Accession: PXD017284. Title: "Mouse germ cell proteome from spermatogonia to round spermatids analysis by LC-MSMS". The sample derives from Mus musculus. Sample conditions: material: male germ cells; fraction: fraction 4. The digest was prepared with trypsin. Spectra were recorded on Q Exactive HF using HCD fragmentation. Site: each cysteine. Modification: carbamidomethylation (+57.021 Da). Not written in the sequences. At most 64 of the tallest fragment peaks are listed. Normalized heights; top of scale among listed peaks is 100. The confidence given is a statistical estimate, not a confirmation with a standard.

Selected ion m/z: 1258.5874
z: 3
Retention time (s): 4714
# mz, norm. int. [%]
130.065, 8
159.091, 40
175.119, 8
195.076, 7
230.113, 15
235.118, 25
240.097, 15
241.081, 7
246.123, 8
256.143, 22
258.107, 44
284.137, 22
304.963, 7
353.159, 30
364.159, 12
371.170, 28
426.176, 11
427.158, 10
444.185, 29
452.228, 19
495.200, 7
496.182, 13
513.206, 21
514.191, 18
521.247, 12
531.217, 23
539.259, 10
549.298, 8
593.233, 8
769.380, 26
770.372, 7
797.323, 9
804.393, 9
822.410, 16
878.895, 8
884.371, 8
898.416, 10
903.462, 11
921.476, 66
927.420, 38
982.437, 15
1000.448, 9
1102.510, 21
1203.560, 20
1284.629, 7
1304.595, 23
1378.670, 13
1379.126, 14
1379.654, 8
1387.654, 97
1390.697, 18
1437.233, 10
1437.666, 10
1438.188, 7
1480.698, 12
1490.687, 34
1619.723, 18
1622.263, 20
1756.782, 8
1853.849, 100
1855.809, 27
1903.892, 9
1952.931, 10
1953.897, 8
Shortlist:
- QEWSPWSVPQTGHSTLVPHEWTTGFEGYSLSSR | very strong
Mods: none
Molecular formula: C171H241N45O53
Error: -3.8 ppm
Matched intensity: 72%
Backbone bonds with an ion: 16 of 32
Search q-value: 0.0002
Precursor neutral mass: 3772.740 Da
Assigned peaks:
175.119 y1
549.298 y5
769.380 y7
898.416 y8
1102.510 y10
1203.560 y11
1304.595 y12
1490.687 y13
1619.723 y14
1756.782 y15
878.895 y15^2+
1853.849 y16
927.420 y16^2+
1387.654 y25^2+
1480.698 y27^2+
1622.263 y29^2+
258.107 b2
444.185 b3
531.217 b4
1000.448 b8
240.097 b2-H2O
241.081 b2-NH3
426.176 b3-H2O
427.158 b3-NH3
513.206 b4-H2O
514.191 b4-NH3
797.323 b6-NH3
982.437 b8-H2O
1903.892 b17-NH3
230.113 a2
235.118 int. PH
256.143 int. PW-CO
284.137 int. PW
353.159 int. WSP-H2O
364.159 int. PHE
371.170 int. WSP
521.247 int. PQTGH
159.091 imm(W)